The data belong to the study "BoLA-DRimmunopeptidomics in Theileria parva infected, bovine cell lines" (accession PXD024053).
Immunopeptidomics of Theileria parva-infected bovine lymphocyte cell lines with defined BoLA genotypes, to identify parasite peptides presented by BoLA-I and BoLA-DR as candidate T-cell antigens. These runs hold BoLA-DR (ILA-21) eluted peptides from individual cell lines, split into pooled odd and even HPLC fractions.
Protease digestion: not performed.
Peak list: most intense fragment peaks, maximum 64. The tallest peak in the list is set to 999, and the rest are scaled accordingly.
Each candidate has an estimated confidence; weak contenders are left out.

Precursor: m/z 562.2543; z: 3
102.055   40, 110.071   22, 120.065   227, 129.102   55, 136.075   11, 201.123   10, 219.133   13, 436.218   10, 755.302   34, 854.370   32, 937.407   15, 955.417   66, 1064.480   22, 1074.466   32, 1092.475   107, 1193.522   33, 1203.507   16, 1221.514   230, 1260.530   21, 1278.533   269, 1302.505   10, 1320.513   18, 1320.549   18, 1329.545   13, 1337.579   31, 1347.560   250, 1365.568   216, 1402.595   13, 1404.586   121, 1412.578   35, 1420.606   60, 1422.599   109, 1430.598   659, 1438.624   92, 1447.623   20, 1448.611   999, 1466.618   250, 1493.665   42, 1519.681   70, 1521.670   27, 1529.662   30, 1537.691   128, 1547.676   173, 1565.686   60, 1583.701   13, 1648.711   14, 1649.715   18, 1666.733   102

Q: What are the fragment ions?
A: [(120.065, "y1"), (219.133, "y2"), (436.218, "b4"), (755.302, "b7"), (854.370, "b8"), (955.417, "b9"), (1092.475, "b10"), (1221.514, "b11"), (1278.533, "b12"), (1365.568, "b13"), (1466.618, "b14"), (1565.686, "b15"), (102.055, "y1-H2O"), (201.123, "y2-H2O"), (937.407, "b9-H2O"), (1074.466, "b10-H2O"), (1203.507, "b11-H2O"), (1260.530, "b12-H2O"), (1347.560, "b13-H2O"), (1448.611, "b14-H2O"), (1547.676, "b15-H2O"), (1064.480, "a10"), (1193.522, "a11"), (1337.579, "a13"), (1438.624, "a14"), (1537.691, "a15"), (110.071, "immonium H"), (136.075, "immonium Y")]

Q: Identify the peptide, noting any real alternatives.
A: KGSYSCEVTHEGSTVT
Confidence in the match: 0.99
Next best: none close

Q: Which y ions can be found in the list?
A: y1 and y2.